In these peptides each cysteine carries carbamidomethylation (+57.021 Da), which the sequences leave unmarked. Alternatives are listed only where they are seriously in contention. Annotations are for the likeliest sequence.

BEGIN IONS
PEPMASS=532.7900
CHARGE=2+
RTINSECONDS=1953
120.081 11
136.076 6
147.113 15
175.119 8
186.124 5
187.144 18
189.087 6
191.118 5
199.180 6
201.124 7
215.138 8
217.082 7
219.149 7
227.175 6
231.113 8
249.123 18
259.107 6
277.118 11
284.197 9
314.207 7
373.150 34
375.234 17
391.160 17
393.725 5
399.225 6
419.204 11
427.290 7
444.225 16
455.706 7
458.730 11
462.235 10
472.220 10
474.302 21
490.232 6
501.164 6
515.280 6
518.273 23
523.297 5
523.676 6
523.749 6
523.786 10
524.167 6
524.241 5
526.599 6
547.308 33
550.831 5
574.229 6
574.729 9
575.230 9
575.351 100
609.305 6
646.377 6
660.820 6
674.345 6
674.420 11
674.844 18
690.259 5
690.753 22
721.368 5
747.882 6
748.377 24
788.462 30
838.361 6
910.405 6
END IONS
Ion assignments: 175.119 -> y1 +R, 375.234 -> y3 +TV, 474.302 -> y4 +V, 575.351 -> y5 +T, 674.420 -> y6 +V, 788.462 -> y7 +N, 277.118 -> b2 +EF, 391.160 -> b3 +N, 490.232 -> b4 +V, 259.107 -> b2-H2O, 373.150 -> b3-H2O, 472.220 -> b4-H2O, 249.123 -> a2, 462.235 -> a4, 523.786 -> precursor-H2O++, 201.124 -> int(VT), 120.081 -> imm(F)
Candidate: EFNVTVTVR (99%)
Modified residues: none
Calculated monoisotopic mass: 1063.5662 Da
Explained intensity: 44%
Bonds covered: 6 of 8
Neutral mass: 1063.565 Da

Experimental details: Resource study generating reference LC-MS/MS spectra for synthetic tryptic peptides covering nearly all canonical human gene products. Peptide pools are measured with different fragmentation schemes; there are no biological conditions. Sample conditions: run type: standard. How were the ions fragmented? By HCD. No biological sample was used; the peptides were synthesised.